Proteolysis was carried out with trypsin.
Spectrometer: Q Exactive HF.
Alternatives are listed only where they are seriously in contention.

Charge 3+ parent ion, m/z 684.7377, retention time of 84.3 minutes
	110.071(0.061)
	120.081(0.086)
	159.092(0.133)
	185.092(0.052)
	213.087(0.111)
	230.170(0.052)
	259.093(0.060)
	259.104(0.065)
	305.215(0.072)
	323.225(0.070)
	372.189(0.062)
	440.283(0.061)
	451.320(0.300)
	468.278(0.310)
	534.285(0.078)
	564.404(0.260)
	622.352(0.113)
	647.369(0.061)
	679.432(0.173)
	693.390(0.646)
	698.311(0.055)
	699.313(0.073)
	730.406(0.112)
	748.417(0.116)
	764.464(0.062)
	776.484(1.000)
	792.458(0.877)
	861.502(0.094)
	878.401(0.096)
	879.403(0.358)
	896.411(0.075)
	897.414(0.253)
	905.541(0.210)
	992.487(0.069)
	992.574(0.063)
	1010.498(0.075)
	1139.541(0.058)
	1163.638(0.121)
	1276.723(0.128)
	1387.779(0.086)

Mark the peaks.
{"y1": 451.320, "y2": 564.404, "y3": 679.432, "y4": 776.484, "b1": 468.278, "b3": 622.352, "b4": 693.390, "b5": 792.458, "b6": 905.541, "b7": 992.574, "b9": 1163.638, "b10": 1276.723, "a1": 440.283, "a5": 764.464, "internal PD-28": 185.092, "internal PD": 213.087, "internal SGN": 259.104, "internal LSGN": 372.189, "whole tag": 305.215}

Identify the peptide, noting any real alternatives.
(+304.21)-YPGAVLSGNLPDLK(+304.21) (confidence 99%)

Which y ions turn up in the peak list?
y1, y2, y3 and y4.

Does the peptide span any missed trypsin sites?
No missed sites.